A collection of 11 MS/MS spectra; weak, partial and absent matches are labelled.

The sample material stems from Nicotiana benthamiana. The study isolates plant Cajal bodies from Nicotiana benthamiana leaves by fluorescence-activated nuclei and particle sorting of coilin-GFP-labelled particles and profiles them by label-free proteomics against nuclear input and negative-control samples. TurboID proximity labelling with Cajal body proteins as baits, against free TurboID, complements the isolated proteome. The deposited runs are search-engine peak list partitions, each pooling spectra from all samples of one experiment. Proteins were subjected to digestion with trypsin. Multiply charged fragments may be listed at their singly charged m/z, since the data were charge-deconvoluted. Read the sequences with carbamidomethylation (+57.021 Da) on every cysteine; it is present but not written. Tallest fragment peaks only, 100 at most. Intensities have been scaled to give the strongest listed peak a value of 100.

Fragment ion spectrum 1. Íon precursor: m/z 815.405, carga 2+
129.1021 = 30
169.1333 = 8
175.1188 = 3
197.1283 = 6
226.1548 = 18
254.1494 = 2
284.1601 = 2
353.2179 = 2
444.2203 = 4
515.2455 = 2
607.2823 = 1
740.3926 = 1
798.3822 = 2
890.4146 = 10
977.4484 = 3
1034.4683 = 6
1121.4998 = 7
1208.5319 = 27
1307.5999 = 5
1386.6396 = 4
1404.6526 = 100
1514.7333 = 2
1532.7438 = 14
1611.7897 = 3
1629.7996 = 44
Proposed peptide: [+26.0157]-AKPVSSGSPWYGPDR [85%]
Intensity explained: 88%
Backbone bonds with an ion: 11 of 14
Ions assigned:
y1	175.1188
y4	444.2203
y5	607.2823
y7	890.4146
y8	977.4484
y9	1034.4683
y10	1121.4998
y11	1208.5319
y12	1307.5999
y13	1404.6526
y14	1532.7438
b2	226.1548
b8	740.3926
y13-H2O	1386.6396
y14-H2O	1514.7333
precursor	1629.7996
internal PV-CO	169.1333
internal PV	197.1283
internal PVS	284.1601
internal PVSSGS	515.2455

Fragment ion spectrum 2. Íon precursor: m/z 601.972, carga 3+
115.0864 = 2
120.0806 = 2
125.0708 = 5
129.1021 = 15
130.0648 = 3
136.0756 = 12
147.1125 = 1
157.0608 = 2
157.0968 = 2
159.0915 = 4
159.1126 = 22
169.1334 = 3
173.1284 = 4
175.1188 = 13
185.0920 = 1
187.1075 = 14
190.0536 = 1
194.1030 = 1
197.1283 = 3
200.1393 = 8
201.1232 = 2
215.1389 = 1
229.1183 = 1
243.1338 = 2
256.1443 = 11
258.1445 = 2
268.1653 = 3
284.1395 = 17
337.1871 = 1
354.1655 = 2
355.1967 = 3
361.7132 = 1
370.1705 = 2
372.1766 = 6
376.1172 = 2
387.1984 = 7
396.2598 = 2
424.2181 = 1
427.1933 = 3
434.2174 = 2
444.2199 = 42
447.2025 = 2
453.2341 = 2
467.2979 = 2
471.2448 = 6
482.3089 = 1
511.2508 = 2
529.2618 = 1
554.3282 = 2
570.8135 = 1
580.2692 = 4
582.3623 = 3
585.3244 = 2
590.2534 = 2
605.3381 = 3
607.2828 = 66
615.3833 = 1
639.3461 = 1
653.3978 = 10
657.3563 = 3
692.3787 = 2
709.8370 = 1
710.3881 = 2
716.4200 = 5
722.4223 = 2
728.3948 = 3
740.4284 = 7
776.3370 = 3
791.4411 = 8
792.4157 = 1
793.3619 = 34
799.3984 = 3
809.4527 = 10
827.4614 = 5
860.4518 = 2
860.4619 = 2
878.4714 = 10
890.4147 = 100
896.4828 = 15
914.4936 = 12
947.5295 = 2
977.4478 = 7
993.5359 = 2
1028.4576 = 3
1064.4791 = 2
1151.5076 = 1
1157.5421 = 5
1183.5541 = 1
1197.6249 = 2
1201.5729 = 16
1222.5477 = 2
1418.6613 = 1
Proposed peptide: TVGKPVASSSPWYGPDR [75%]
Ions assigned:
y1	175.1188
y3	387.1984
y3 2+	194.1030
y4	444.2199
y5	607.2828
y6	793.3619
y7	890.4147
y8	977.4478
y9	1064.4791
y10	1151.5076
y11	1222.5477
y13	1418.6613
y13 2+	709.8370
b2	201.1232
b3	258.1445
b6	582.3623
b7	653.3978
b8	740.4284
b9	827.4614
b10	914.4936
b12	1197.6249
y3-NH3	370.1705
y4-NH3	427.1933
y5-NH3	590.2534
y6-NH3	776.3370
b8-H2O	722.4223
b8-H2O 2+	361.7132
b9-H2O	809.4527
b10-H2O	896.4828
b11-H2O	993.5359
a2	173.1284
internal VG-CO	129.1021
internal VG	157.0968
internal PV-CO	169.1334
internal SP	185.0920
internal PV	197.1283
internal PW-CO	256.1443
internal PVA	268.1653
internal PW	284.1395
internal PVAS	355.1967
internal KPVA	396.2598
internal PWY	447.2025
internal PVASSS	529.2618
immonium Y	136.0756
immonium W	159.0915

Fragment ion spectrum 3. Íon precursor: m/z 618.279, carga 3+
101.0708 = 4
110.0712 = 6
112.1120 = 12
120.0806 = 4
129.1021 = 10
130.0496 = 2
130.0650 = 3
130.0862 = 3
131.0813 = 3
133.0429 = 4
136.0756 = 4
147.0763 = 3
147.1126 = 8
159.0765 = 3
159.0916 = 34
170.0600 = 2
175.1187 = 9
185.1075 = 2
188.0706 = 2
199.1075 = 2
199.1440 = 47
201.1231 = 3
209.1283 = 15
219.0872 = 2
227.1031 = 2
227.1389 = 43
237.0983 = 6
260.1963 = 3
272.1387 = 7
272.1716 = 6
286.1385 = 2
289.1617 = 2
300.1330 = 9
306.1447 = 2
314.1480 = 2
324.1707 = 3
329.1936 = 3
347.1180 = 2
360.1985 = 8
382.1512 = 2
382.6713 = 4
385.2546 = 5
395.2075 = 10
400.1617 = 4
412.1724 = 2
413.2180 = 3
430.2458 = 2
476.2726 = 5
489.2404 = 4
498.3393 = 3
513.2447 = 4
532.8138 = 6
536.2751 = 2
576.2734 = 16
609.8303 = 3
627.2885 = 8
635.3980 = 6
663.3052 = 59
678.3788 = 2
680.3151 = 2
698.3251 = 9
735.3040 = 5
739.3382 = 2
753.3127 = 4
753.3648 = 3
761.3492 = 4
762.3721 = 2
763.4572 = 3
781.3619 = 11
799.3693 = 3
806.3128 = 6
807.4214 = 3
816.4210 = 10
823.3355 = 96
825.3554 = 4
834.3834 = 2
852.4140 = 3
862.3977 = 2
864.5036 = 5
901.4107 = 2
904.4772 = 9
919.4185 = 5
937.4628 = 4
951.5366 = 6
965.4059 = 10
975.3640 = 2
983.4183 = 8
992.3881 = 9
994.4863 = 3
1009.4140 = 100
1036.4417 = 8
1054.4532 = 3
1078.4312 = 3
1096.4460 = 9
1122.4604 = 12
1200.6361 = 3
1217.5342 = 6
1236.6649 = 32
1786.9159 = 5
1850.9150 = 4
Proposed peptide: [+42.0106]-GHYLNATAGTCEEM[+15.9949]IK [35%]
Ions assigned:
y1	147.1126
y2	260.1963
y4	536.2751
y6	825.3554
y8	983.4183
y9	1054.4532
b2	237.0983
b3	400.1617
b4	513.2447
b5	627.2885
b5 2+	314.1480
b6	698.3251
b7	799.3693
y1-H2O	129.1021
y1-NH3	130.0862
y6-CH4SO	761.3492
y7-CH4SO	862.3977
y8-CH4SO	919.4185
y8-H2O	965.4059
y9-H2O	1036.4417
b2-H2O	219.0872
b3-H2O	382.1512
b6-H2O	680.3151
b7-H2O	781.3619
immonium H	110.0712
immonium C(cam)	133.0429
immonium Y	136.0756

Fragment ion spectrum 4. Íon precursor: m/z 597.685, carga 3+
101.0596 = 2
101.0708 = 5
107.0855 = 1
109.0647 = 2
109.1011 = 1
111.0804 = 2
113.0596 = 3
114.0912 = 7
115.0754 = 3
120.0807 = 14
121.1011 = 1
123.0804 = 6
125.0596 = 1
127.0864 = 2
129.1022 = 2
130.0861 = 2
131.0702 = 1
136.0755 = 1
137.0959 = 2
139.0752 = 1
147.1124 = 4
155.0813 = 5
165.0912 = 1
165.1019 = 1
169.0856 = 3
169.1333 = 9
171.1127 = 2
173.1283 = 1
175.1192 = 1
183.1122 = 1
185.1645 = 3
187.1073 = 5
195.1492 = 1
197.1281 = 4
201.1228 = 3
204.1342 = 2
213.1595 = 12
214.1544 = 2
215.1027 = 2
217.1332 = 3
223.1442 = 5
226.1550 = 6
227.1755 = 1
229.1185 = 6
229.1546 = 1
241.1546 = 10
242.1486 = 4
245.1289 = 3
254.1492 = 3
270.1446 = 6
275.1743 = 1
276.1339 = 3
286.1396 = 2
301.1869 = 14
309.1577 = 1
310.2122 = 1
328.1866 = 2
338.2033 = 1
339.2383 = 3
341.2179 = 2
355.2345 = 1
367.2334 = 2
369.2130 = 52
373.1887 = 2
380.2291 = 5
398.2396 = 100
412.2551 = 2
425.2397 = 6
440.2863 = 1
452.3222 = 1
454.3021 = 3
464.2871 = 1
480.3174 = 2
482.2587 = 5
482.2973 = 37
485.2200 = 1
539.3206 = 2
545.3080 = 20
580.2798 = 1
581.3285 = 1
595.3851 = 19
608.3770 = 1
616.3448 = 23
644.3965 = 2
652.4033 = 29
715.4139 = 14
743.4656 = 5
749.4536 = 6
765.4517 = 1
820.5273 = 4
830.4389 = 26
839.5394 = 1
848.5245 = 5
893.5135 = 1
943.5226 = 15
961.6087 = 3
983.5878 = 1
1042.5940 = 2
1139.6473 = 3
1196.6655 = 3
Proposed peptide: [+42.0106]-VVQIIGPVLDVAFPPGK [90%]
Intensity explained: 84%
Backbone bonds with an ion: 15 of 16
Ions assigned:
y1	147.1124
y2	204.1342
y3	301.1869
y4	398.2396
y5	545.3080
y6	616.3448
y7	715.4139
y8	830.4389
y9	943.5226
y10	1042.5940
y11	1139.6473
y12	1196.6655
b2	241.1546
b3	369.2130
b4	482.2973
b5	595.3851
b6	652.4033
b7	749.4536
b8	848.5245
b9	961.6087
y1-H2O	129.1022
y1-NH3	130.0861
y2-NH3	187.1073
y4-H2O	380.2291
b2-H2O	223.1442
b4-H2O	464.2871
a1	114.0912
a2	213.1595
a3	341.2179
a4	454.3021
a8	820.5273
internal GP-CO	127.0864
internal GP	155.0813
internal PV-CO	169.1333
internal IG	171.1127
internal PV	197.1281
internal LD-CO	201.1228
internal QI-CO	214.1544
internal DV	215.1027
internal FP-CO	217.1332
internal II	227.1755
internal LD	229.1185
internal QI	242.1486
internal FP	245.1289
internal GPV	254.1492
internal DVA	286.1396
internal PVL	310.2122
internal VLD	328.1866
internal QII	355.2345
internal IGPV	367.2334
internal QIIG	412.2551
internal PVLD	425.2397
immonium Q	101.0708
immonium F	120.0807

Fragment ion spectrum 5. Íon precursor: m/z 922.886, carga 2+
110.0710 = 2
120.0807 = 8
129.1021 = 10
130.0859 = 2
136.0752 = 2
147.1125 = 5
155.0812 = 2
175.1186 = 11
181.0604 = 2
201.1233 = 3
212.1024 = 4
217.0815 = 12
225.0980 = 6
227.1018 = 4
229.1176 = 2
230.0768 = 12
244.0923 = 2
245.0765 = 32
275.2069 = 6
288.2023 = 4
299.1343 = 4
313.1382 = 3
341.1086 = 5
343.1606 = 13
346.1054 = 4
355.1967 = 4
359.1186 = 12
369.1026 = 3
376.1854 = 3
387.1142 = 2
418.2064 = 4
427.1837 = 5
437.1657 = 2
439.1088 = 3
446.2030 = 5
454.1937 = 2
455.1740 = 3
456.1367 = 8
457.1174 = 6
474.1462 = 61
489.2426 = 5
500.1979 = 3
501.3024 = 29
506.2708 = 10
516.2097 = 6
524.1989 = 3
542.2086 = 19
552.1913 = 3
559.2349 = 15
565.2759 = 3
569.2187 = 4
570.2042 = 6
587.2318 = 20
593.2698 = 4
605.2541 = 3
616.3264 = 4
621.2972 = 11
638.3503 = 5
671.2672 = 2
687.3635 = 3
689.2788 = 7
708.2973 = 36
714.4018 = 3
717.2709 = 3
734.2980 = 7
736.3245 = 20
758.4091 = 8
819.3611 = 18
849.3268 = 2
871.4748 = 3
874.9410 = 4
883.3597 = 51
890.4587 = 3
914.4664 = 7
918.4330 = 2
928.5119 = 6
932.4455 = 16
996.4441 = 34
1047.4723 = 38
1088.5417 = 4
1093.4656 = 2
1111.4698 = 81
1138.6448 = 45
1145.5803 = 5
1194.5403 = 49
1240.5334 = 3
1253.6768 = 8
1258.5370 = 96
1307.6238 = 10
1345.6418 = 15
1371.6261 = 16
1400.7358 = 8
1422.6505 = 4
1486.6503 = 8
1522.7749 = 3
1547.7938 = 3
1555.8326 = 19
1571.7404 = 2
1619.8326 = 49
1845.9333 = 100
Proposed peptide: DENDLFDIM[+15.9949]DDW[+31.9898]LR [90%]
Intensity explained: 58%
Backbone bonds with an ion: 12 of 13
Ions assigned:
y1	175.1186
y2	288.2023
y3	506.2708
y4	621.2972
y5	736.3245
y6	883.3597
y7	996.4441
y8	1111.4698
y9	1258.5370
y10	1371.6261
y11	1486.6503
b2	245.0765
b3	359.1186
b4	474.1462
b5	587.2318
b6	734.2980
b7	849.3268
y3-NH3	489.2426
y6-CH4SO	819.3611
y7-CH4SO	932.4455
y8-CH4SO	1047.4723
y8-H2O	1093.4656
y9-CH4SO	1194.5403
y9-H2O	1240.5334
y10-CH4SO	1307.6238
y11-CH4SO	1422.6505
b3-H2O	341.1086
b4-H2O	456.1367
b4-NH3	457.1174
b5-H2O	569.2187
b5-NH3	570.2042
b6-NH3	717.2709
a2	217.0815
a5	559.2349
internal DL-CO	201.1233
internal DL	229.1176
internal ND	230.0768
internal EN	244.0923
internal NDL	343.1606
internal DLF	376.1854
immonium F	120.0807

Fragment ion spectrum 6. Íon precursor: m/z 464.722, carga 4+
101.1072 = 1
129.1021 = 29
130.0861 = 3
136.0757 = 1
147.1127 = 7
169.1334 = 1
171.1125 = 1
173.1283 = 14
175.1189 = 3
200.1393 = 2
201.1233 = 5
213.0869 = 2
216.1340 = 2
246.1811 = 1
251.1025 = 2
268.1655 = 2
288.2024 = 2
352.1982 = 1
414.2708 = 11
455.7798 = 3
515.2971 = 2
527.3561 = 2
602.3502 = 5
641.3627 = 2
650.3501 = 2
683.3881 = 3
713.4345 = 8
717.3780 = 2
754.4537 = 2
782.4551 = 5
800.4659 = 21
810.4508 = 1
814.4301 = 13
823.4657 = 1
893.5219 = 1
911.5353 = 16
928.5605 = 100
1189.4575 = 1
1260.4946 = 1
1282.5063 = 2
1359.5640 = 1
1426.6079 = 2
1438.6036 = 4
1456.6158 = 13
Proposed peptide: TVAKPVASSSPWYGPDR with a calcium ion in place of two protons (+37.947 Da); the site is not settled [40%]
Ions assigned:
y1	175.1189
y10	1189.4575
y11	1260.4946
y12	1359.5640
y13	1456.6158
b2	201.1233
y13-H2O	1438.6036
b9-H2O	823.4657
a2	173.1283
immonium K	101.1072
immonium Y	136.0757

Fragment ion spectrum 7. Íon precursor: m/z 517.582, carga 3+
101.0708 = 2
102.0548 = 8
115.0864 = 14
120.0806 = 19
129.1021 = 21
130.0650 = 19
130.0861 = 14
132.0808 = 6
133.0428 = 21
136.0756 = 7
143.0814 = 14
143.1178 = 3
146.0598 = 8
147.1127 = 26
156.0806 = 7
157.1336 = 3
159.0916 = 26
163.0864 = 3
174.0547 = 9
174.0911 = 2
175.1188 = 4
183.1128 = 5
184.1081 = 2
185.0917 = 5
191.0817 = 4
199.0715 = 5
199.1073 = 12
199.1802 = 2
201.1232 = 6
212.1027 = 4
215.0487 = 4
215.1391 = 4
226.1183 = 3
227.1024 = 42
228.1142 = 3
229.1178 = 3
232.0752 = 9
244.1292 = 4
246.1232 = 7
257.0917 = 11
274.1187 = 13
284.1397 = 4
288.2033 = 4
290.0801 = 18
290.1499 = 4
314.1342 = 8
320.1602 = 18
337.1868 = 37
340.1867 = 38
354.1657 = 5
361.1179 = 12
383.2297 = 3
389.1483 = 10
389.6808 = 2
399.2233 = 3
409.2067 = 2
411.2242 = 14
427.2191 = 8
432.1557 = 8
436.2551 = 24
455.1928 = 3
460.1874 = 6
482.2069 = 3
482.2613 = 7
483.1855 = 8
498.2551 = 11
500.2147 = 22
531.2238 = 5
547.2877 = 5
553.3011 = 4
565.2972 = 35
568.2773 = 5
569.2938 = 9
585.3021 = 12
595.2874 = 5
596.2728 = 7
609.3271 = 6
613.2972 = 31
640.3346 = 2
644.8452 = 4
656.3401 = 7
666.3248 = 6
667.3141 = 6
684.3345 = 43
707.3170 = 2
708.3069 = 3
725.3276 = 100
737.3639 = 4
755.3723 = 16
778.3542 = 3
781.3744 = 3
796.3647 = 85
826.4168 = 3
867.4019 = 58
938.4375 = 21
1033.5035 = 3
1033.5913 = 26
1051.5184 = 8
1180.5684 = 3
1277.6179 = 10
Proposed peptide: WSPELAAACEVW[+3.9949]K [90%]
Intensity explained: 79%
Backbone bonds with an ion: 11 of 12
Ions assigned:
y1	147.1127
y2	337.1868
y3	436.2551
y4	565.2972
y5	725.3276
y6	796.3647
y7	867.4019
y8	938.4375
y9	1051.5184
y10	1180.5684
y11	1277.6179
b2	274.1187
b4	500.2147
b5	613.2972
b6	684.3345
b7	755.3723
y1-H2O	129.1021
y1-NH3	130.0861
y2-NH3	320.1602
y4-H2O	547.2877
y5-H2O	707.3170
y5-NH3	708.3069
y5-H2O 2+	354.1657
y6-H2O	778.3542
y6-H2O 2+	389.6808
y9-H2O	1033.5035
b4-H2O	482.2069
b5-H2O	595.2874
b6-H2O	666.3248
b7-H2O	737.3639
a2	246.1232
a5	585.3021
a6	656.3401
internal AA-CO	115.0864
internal AA	143.0814
internal SP	185.0917
internal PE-CO	199.1073
internal EV-CO	201.1232
internal PE	227.1024
internal EV	229.1178
internal AC	232.0752
internal CE	290.0801
internal VW[+3.9949]	290.1499
internal SPE	314.1342
internal PEL	340.1867
internal ACE	361.1179
internal CEV	389.1483
internal PELA	411.2242
internal SPEL	427.2191
internal AACE	432.1557
internal ACEV	460.1874
internal PELAA	482.2613
internal PELAAA	553.3011
immonium E	102.0548
immonium C(cam)	133.0428
immonium W	159.0916

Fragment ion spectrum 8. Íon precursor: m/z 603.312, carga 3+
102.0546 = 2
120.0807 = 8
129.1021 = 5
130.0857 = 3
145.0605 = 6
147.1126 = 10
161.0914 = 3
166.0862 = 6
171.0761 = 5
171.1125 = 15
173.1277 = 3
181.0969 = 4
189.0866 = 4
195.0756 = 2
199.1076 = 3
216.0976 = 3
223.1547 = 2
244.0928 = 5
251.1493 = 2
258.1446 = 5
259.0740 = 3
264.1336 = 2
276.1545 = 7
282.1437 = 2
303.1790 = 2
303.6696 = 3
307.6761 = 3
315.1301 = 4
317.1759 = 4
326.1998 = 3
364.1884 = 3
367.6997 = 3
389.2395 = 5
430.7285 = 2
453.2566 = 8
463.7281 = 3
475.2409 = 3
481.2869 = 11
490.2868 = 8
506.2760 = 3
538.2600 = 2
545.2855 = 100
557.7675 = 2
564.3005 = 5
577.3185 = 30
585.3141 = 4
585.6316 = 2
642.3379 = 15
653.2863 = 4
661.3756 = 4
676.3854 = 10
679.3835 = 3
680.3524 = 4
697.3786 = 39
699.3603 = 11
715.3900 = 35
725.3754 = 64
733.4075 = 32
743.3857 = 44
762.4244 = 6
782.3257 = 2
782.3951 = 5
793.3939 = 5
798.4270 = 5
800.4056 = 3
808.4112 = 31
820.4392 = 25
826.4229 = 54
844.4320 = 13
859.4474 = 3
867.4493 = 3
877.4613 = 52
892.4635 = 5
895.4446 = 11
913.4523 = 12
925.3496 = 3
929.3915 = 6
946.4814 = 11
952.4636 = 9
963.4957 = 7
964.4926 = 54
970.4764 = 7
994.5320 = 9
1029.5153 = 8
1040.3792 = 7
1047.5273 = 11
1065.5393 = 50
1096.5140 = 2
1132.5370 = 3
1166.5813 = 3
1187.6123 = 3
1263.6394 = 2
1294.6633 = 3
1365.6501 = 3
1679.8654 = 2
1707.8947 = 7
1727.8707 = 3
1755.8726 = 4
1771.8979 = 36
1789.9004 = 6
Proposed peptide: M[+15.9949]R[+14.0157]INPTTSGSGVSTLEK [85%]
Intensity explained: 68%
Backbone bonds with an ion: 13 of 16
Ions assigned:
y1	147.1126
y2	276.1545
y3	389.2395
y4	490.2868
y5	577.3185
y6	676.3854
y7	733.4075
y8	820.4392
y9	877.4613
y10	964.4926
y11	1065.5393
y12	1166.5813
y13	1263.6394
b4	545.2855
b5	642.3379
b6	743.3857
b7	844.4320
b10 2+	538.2600
b11	1132.5370
y1-H2O	129.1021
y1-NH3	130.0857
y2-H2O	258.1446
y7-H2O	715.3900
y9-H2O	859.4474
y10-H2O	946.4814
y11-H2O	1047.5273
b4-CH4SO	481.2869
b6-CH4SO	679.3835
b6-H2O	725.3754
b7-H2O	826.4229
b8-H2O	913.4523
b9-H2O	970.4764
b11-H2O 2+	557.7675
internal SG	145.0605
internal TS-CO	161.0914
internal TS-H2O	171.0761
internal PT-CO	171.1125
internal PT-H2O	181.0969
internal TS	189.0866
internal PT	199.1076
immonium E	102.0546

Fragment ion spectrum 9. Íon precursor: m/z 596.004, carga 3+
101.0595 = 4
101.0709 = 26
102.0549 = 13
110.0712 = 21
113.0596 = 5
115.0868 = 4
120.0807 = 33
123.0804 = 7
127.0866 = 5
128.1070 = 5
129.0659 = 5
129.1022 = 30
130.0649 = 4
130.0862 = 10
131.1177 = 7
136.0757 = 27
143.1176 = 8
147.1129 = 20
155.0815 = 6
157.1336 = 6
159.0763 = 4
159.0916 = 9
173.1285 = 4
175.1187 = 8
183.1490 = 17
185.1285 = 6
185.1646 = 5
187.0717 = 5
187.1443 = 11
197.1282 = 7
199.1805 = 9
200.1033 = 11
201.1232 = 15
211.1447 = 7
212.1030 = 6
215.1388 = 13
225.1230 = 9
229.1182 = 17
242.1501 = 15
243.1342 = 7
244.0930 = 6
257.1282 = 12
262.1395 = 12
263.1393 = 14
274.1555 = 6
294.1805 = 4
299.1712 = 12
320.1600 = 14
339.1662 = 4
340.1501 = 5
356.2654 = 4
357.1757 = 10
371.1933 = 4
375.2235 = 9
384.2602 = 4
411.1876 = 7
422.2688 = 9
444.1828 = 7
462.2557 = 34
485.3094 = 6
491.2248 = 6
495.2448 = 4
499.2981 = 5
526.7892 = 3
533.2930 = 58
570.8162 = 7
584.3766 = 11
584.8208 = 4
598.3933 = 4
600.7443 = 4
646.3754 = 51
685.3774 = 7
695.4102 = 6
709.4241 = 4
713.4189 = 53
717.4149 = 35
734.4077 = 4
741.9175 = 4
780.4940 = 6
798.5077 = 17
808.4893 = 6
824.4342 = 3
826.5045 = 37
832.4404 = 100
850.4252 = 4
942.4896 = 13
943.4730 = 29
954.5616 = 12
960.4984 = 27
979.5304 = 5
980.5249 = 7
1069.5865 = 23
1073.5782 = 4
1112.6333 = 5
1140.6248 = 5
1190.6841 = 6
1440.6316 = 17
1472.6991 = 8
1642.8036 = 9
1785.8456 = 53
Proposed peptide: KKVEAELQE[+14.0157]ALASLDK [75%]; else KKVEAE[+14.0157]LQEALASLDK [10%]
Ions assigned, assuming the first:
y1	147.1129
y2	262.1395
y3	375.2235
y4	462.2557
y5	533.2930
y6	646.3754
y7	717.4149
b2 2+	129.1022
b3	356.2654
b4	485.3094
b9	1069.5865
b10	1140.6248
b10 2+	570.8162
y1-NH3	130.0862
b9-NH3 2+	526.7892
a10	1112.6333
internal ELQ	371.1933
immonium Q	101.0709
immonium E	102.0549

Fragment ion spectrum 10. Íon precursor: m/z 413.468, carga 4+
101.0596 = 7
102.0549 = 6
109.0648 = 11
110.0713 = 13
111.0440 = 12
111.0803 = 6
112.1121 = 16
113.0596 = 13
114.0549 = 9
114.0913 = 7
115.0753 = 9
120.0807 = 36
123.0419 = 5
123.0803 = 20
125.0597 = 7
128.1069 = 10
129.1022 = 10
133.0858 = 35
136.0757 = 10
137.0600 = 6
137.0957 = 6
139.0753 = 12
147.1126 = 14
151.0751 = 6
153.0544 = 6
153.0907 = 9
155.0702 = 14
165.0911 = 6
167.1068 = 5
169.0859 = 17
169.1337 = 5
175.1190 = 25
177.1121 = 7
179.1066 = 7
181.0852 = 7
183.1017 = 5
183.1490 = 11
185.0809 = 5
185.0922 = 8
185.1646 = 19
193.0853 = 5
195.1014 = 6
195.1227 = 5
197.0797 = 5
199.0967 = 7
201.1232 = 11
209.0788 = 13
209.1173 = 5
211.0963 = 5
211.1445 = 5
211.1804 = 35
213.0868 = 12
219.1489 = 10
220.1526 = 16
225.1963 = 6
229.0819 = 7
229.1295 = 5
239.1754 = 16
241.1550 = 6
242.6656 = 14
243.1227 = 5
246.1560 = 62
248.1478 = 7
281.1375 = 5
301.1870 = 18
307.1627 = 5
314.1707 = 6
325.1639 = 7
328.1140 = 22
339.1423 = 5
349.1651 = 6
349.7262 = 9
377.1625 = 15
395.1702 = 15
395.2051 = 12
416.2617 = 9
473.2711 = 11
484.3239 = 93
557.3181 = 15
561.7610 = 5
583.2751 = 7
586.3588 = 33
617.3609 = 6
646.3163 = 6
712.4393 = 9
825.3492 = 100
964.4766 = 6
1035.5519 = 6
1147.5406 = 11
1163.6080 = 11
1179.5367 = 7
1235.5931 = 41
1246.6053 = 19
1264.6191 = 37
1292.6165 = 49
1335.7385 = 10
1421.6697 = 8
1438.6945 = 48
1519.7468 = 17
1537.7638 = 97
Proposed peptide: not identified

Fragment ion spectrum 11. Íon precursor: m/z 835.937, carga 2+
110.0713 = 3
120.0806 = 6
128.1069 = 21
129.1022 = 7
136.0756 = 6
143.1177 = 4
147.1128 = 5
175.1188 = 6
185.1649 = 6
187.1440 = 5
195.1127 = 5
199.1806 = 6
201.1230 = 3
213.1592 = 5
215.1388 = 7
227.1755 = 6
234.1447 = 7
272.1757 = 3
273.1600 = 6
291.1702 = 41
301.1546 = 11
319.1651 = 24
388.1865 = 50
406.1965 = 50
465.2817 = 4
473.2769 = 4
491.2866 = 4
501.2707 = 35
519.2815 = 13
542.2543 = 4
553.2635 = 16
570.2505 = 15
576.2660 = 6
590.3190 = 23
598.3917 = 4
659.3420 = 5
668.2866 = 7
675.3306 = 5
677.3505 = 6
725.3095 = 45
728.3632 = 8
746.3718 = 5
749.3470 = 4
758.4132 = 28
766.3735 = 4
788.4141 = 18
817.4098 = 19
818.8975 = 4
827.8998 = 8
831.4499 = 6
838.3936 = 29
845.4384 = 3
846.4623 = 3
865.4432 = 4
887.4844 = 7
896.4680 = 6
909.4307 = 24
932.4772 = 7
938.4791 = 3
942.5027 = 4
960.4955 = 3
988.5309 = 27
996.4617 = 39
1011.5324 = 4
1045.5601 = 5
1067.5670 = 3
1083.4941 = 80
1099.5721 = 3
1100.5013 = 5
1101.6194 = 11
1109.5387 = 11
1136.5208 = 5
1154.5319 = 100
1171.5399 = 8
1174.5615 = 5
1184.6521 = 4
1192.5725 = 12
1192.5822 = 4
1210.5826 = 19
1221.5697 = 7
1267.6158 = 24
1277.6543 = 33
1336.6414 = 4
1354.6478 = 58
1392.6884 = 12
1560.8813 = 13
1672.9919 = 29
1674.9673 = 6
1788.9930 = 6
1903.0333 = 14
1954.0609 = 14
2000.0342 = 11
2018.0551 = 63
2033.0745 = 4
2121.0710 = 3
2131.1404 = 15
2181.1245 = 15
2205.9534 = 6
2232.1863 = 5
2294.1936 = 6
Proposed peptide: [+42.0106]-IGNNEITVLVNDAEK [40%]
Ions assigned:
y1	147.1128
y5	576.2660
y6	675.3306
y7	788.4141
y8	887.4844
y9	988.5309
y10	1101.6194
b5	570.2505
y1-H2O	129.1022
b2-H2O	195.1127
b7-H2O	766.3735
b8-H2O	865.4432
a1	128.1069
a5	542.2543